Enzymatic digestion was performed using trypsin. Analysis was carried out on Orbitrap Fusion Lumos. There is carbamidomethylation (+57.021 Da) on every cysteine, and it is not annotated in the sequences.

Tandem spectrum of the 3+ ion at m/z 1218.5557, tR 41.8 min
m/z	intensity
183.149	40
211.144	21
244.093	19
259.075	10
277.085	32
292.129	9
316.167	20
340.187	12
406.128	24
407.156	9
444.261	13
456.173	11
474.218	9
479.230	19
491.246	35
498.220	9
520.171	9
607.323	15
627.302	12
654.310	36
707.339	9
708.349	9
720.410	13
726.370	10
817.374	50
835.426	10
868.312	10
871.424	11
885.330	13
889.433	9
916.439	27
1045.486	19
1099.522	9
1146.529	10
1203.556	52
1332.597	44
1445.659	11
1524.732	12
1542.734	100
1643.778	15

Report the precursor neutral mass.
The value is 3652.645 Da, the product of (m/z − 1.00728) and 3.

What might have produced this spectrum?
{"M[+15.9949]EENTTYKPFAYLDQYTPIEGTEVYYNTEK": "99%"}

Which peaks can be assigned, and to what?
y13 at 1542.734, y10 at 1203.556, y6 at 817.374, y11 at 1332.597, int PI-CO at 183.149, y5 at 654.310, y4 at 491.246, b2 at 277.085, y7 at 916.439, b3 at 406.128, int PI at 211.144, int PFA at 316.167, int EN at 244.093, y8 at 1045.486, int PFAY at 479.230, y14 at 1643.778, int KPFA at 444.261, b7 at 885.330, y13-H2O at 1524.732, int PIEGTE at 627.302, int PIE at 340.187, b4-CH4SO at 456.173, y9 at 1146.529, b2-H2O at 259.075, b4 at 520.171, int PFAYLD at 707.339, int QY at 292.129, int DQY at 407.156, y4-NH3 at 474.218